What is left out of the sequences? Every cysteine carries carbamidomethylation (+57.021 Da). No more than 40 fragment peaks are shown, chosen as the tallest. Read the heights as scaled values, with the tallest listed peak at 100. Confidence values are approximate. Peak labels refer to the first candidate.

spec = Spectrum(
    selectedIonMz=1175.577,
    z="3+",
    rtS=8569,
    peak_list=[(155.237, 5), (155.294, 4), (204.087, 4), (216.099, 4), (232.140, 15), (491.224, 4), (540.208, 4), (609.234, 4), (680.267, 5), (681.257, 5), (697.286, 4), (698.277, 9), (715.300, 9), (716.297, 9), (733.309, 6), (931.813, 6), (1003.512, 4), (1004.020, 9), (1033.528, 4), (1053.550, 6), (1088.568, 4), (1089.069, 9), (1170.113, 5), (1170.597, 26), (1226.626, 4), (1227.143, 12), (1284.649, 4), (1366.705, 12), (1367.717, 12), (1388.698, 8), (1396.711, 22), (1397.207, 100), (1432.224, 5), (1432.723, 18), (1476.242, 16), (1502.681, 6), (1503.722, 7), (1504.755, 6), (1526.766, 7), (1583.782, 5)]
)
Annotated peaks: 232.140 y2 | 491.224 y5 | 715.300 b8-H2O | 733.309 b8 | 1003.512 y20++ | 1004.020 y20++ M+1 | 1033.528 y11 | 1088.568 y22++ | 1089.069 y22++ M+1 | 1170.113 y23++ | 1170.597 y12 | 1226.626 y24++ | 1366.705 y14 | 1367.717 y14 M+1 | 1396.711 y27++ | 1432.224 y28++ | 1502.681 b15-NH3
Peptide matches:
* SNGTNTSAPQDIYAVNGIAFHPVHGTLATVGSDGR, 90%
Formula: C151H234N46O52; Backbone bonds with an ion: 11 of 34; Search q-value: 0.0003; Observed mass: 3523.709 Da

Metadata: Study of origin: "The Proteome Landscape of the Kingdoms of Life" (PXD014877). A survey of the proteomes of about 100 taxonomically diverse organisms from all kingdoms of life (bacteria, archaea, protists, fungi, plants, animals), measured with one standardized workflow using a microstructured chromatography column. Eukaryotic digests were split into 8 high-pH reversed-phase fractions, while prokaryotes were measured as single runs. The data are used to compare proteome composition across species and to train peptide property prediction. Recorded for this sample: organism: Gallus gallus; fraction: high-pH fraction 7. The protein sample was treated with trypsin for digestion. Peptides were fragmented with HCD and the spectra were recorded on Q Exactive.